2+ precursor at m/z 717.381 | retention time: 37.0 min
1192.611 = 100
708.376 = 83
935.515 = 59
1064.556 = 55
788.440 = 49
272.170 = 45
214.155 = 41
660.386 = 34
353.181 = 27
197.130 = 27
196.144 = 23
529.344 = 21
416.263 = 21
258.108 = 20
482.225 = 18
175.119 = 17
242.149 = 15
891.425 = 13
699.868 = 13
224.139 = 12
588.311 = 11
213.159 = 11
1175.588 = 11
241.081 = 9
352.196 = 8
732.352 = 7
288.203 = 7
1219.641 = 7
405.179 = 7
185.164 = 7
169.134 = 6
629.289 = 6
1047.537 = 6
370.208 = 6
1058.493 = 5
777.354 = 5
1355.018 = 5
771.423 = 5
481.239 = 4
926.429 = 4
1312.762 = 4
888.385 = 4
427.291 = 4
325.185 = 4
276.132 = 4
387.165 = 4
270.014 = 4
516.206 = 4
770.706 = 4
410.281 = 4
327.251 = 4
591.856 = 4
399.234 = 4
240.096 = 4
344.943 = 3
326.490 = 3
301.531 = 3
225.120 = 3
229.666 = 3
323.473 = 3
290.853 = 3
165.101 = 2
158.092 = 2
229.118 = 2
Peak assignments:
mz,ion
1192.611,y9
708.376,precursor-H2O 2+
935.515,y7
1064.556,y8
788.440,y6
214.155,a2
660.386,y5
353.181,b3-NH3
529.344,y4
416.263,y3
258.108,int. QE
482.225,b4-NH3
175.119,y1
242.149,b2
224.139,b2-H2O
1175.588,y9-NH3
352.196,b3-H2O
288.203,y2
405.179,int. QEF
629.289,b5-NH3
1047.537,y8-NH3
370.208,b3
771.423,y6-NH3
481.239,b4-H2O
888.385,b7-NH3
276.132,int. FQ
387.165,int. QEF-H2O
399.234,y3-NH3
240.096,int. QE-H2O
225.120,b2-NH3
158.092,y1-NH3
Putative peptide: QIQEFQMIQIR 99%
Molecular formula: C63H104N18O18S
Monoisotopic mass: 1432.7497 Da
Bonds covered: 9 of 10
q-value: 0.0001
Residues whose order the peaks leave open: Q1-I2

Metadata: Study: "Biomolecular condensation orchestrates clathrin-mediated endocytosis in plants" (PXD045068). Species of origin: Arabidopsis thaliana. The sample: strain: PSB-D; material: cell suspension culture. Proteins were cut into peptides with trypsin. The mass spectrometer was Q Exactive.